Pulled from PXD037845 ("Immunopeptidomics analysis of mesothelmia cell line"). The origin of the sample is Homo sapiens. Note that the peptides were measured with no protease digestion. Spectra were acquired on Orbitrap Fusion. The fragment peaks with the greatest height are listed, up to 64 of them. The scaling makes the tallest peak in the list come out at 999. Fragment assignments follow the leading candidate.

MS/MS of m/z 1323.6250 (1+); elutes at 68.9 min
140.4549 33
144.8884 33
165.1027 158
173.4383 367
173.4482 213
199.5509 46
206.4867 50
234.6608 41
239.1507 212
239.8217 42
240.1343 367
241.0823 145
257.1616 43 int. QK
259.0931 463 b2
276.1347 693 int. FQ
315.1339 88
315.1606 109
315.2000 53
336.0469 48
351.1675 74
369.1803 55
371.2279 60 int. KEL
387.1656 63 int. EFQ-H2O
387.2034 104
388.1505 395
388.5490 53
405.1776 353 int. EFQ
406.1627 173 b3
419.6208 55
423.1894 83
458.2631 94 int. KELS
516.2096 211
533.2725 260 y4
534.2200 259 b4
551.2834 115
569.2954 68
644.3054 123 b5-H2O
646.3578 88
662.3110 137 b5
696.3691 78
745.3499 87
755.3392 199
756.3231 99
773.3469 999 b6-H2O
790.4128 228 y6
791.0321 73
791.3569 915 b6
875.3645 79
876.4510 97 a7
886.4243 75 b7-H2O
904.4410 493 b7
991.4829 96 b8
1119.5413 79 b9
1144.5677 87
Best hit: EEFQKELSQW [99%]
Mods: none | Formula: C60H86N14O20 | Monoisotopic mass: 1322.6143 Da | Explained intensity: 59% | From protein: Tuftelin-interacting protein 11 (TFIP11, Q9UBB9) | Location: 216-225 | Organism: Homo sapiens | Measured neutral mass: 1322.618 Da | Order taken from the database: none